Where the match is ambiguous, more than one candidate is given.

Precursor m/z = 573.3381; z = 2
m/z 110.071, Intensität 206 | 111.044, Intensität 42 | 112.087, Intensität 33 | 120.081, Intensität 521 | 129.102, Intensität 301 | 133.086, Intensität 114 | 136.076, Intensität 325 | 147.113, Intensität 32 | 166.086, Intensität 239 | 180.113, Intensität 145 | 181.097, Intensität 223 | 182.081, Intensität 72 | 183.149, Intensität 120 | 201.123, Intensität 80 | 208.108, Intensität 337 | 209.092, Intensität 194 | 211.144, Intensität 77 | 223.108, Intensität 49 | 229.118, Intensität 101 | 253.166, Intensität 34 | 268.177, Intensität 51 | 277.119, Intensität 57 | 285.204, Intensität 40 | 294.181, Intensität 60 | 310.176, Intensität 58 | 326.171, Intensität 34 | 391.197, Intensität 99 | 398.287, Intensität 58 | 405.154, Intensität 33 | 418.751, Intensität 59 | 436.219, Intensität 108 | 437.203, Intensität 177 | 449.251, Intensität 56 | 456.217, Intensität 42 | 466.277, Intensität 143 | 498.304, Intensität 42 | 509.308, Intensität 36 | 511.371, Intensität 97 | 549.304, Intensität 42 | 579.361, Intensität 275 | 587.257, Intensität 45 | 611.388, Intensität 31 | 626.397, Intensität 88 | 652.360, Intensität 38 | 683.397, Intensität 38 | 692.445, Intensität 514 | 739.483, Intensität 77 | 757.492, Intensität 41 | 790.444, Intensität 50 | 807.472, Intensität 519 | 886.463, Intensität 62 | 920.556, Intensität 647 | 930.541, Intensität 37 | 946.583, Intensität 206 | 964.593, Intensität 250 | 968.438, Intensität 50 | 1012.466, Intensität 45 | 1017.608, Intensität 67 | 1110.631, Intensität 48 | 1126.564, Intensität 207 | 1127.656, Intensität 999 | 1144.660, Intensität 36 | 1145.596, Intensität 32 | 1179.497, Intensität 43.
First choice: QPLDLIRKY
Certainty: medium
Also possible: QPIDLIRKY, very low
I/L variants: identical fragment masses.
Measured neutral mass: 1144.662 Da
Fragment matches (top candidate):
* 182.081 = y1+
* 310.176 = y2+
* 466.277 = y3+
* 579.361 = y4+
* 692.445 = y5+
* 807.472 = y6+
* 920.556 = y7+
* 1017.608 = y8+
* 509.308 = y8++
* 418.751 = b7++
* 964.593 = b8+
* 449.251 = y3-NH3+
* 790.444 = y6-NH3+
* 208.108 = b2-H2O+
* 209.092 = b2-NH3+
* 436.219 = b4-H2O+
* 437.203 = b4-NH3+
* 549.304 = b5-H2O+
* 946.583 = b8-H2O+
* 183.149 = int. PL-CO
* 201.123 = int. LD-CO
* 211.144 = int. PL
* 229.118 = int. LD
* 285.204 = int. RK
* 326.171 = int. PLD
* 398.287 = int. IRK
* 498.304 = int. DLIR
* 511.371 = int. LIRK
* 112.087 = immonium R-NH3
* 136.076 = immonium Y

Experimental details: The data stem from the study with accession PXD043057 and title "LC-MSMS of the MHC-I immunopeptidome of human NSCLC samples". Sample species: Homo sapiens. Experimental condition: material: lung tumor tissue; clinical group: non-small cell lung carcinoma; extract: MHC class I immunoprecipitation (W6/32), eluted peptides. Proteolytic digestion was not part of the sample preparation. Instrument = orbitrap.